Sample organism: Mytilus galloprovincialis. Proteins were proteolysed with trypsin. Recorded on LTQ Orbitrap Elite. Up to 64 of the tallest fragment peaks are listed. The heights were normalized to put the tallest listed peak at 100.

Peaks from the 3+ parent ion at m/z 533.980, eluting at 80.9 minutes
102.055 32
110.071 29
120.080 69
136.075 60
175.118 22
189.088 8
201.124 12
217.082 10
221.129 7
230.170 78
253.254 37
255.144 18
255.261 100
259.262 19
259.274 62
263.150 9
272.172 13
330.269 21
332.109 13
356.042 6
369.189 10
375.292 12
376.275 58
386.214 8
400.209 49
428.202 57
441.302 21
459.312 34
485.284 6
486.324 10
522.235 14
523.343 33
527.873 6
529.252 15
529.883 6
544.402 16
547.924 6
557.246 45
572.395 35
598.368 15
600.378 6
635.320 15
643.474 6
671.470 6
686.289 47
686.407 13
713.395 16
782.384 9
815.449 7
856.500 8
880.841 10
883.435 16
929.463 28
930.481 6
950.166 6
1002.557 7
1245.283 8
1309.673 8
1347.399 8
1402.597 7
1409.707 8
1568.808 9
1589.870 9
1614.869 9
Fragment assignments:
y1 175.118
y2 272.172
y3 386.214
y4 485.284
y5 598.368
y6 713.395
y8 929.463
b2 459.312
b3 572.395
b4 671.470
b7 1002.557
y2-NH3 255.144
y3-NH3 369.189
b2-H2O 441.302
a1 330.269
a3 544.402
SED internal 332.109
imm. E 102.055
cleaved tag 230.170
Call: K(tmt)TLVSEDLVNPR
Probability: 0.98
Mods: a TMT 6/10/11-plex tag on K1
Molecular formula: C67[13C]4H123N18[15N]O22
Monoisotopic mass: 1598.9195 Da
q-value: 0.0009
Protein: Nidogen (Entactin) (MGAL_10B075923, A0A8B6DPC7)
Protein's organism: Mytilus galloprovincialis
Measured neutral mass: 1598.918 Da
Order not shown by the fragments: K1-T2, S5-E6